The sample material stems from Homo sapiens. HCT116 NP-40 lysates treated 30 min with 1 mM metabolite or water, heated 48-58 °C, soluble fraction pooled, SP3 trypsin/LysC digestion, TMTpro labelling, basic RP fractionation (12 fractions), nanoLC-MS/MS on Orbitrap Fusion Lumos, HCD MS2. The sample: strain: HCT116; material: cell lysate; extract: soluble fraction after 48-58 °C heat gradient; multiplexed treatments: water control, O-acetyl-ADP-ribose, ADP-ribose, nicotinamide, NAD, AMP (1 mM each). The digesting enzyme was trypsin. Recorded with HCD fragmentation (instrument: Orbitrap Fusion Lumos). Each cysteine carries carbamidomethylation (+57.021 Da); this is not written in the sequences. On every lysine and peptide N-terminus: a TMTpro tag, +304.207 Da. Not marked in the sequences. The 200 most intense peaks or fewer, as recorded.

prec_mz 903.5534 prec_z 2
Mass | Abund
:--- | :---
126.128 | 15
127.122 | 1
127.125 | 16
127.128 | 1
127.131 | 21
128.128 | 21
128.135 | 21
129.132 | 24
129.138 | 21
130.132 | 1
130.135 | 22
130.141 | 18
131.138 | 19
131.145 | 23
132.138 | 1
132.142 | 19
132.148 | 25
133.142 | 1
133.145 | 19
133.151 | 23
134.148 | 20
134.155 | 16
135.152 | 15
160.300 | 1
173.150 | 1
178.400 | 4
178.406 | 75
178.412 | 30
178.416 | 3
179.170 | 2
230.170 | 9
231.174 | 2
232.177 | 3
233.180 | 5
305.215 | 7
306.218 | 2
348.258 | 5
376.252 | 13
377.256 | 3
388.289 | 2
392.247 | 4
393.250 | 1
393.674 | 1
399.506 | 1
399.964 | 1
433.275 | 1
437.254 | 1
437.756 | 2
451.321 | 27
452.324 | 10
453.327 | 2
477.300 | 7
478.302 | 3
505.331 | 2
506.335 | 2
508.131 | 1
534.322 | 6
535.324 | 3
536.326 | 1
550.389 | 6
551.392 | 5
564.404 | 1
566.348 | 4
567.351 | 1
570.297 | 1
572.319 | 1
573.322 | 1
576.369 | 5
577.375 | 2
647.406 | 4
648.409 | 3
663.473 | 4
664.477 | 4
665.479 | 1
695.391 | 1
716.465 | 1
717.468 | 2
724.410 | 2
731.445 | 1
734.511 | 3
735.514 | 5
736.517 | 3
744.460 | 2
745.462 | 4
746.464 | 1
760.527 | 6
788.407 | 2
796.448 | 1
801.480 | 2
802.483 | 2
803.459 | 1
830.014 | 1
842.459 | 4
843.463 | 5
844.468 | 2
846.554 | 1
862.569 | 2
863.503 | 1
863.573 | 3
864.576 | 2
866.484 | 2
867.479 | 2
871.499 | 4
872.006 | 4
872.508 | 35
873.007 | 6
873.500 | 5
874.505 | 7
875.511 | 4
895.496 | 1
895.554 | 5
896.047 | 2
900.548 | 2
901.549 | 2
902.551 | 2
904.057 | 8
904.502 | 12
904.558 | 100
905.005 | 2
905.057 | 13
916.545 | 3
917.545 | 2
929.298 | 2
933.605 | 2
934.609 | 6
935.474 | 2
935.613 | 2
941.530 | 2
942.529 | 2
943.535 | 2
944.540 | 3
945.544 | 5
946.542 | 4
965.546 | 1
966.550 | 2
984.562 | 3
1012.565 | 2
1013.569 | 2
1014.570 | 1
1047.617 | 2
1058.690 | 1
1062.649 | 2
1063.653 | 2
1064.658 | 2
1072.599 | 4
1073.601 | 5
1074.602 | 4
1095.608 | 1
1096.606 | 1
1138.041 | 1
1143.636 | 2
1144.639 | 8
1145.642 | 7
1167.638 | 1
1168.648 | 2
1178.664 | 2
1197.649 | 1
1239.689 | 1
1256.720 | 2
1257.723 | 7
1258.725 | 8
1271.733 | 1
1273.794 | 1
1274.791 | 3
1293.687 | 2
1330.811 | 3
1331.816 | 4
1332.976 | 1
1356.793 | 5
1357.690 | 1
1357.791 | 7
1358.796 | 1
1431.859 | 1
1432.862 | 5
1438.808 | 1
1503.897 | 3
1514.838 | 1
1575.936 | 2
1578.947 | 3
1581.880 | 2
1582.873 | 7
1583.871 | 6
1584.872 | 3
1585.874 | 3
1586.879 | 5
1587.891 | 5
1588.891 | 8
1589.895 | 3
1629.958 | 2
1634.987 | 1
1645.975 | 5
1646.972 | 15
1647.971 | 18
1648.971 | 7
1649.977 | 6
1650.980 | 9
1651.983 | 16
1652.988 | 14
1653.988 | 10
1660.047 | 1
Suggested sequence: ATGPLEAQALVK
Reliability: very high, 99%
Mods: only the fixed ones
Precursor error: +0.8 ppm
Cleavages seen: 10 of 11
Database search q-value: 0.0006
Protein: Protein TMED8 (TMED8, Q6PL24)
Location: 84-95
Stretches of unproven order: P4-L5
Fragment assignments: y1 451.32 | y2 550.39 | y3 663.47 | y4 734.51 | y5 862.57 | y6 933.61 | y7 1062.65 | b1 376.25 | b2 477.30 | b3 534.32 | b5 744.46 | b7 944.54 | b8 1072.60 | b9 1143.64 | b10 1256.72 | b10-NH3 1239.69 | a1 348.26 | a5 716.47 | a7 916.55 | whole tag 305.22 | reporter ion 126.13 | reporter ion 127.12 | reporter ion 127.13 | reporter ion 127.13 | reporter ion 127.13 | reporter ion 128.13 | reporter ion 128.14 | reporter ion 129.13 | reporter ion 129.14 | reporter ion 130.13 | reporter ion 130.14 | reporter ion 130.14 | reporter ion 131.14 | reporter ion 131.15 | reporter ion 132.14 | reporter ion 132.14 | reporter ion 132.15 | reporter ion 133.14 | reporter ion 133.15 | reporter ion 133.15 | reporter ion 134.15 | reporter ion 134.16 | reporter ion 135.15 | whole tag iso1 306.22 | b1 iso1 377.26 | y1 iso1 452.32 | y1 iso2 453.33 | b2 iso1 478.30 | b3 iso1 535.32 | b3 iso2 536.33 | a7 iso1 917.55